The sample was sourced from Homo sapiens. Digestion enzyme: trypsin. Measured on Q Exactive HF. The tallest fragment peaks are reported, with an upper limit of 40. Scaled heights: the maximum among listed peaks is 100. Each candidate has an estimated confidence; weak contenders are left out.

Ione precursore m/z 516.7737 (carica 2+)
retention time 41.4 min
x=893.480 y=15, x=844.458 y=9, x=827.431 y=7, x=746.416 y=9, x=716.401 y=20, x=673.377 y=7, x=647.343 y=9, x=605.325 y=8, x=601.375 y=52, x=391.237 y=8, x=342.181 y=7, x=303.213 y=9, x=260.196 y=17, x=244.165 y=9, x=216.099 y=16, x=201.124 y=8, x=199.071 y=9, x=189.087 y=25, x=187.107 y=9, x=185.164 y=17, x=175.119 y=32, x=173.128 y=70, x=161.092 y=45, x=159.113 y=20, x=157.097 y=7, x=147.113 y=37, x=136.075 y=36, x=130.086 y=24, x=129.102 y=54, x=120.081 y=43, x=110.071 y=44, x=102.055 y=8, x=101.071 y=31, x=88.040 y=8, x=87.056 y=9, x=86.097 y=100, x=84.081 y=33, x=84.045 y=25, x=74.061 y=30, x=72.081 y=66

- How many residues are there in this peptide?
  Length: 9 residues.

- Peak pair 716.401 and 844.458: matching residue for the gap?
  The gap equals 128.057 and corresponds to glutamine (Q), which has a residue mass of 128.059.

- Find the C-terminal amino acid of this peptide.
  Lysine (K).

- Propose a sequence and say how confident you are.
  TSQDPLMIK
How sure: confident

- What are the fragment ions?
  74.06 a(1), 84.05 Q-NH3 immonium, 84.08 K-NH3 immonium, 86.10 L/I immonium, 88.04 D immonium, 101.07 Q immonium, 129.10 y(1)-H2O, 130.09 y(1)-NH3, 147.11 y(1), 161.09 a(2), 189.09 b(2), 260.20 y(2), 391.24 y(3), 601.38 y(5), 716.40 y(6), 827.43 y(7)-NH3, 844.46 y(7)

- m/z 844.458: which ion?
  m/z 844.458 represents y(7), namely the last 7 residues (QDPLMIK), charge 1+.

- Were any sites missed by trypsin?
  None present.